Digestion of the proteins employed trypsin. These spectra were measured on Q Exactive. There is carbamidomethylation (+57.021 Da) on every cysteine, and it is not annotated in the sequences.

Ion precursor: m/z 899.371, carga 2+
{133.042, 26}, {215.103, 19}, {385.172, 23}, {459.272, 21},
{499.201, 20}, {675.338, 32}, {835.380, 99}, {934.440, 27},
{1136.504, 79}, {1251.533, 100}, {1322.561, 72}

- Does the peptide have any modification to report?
  No, there is none to report.

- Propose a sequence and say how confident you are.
  VDCTADSDVCSEQGVR [99%]

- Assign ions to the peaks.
  y4 459.27; y6 +SE 675.34; y7 +C 835.38; y8 +V 934.44; y10 +SD 1136.50; y11 +D 1251.53; y12 +A 1322.56; b2 +VD 215.10; imm C(cam) 133.04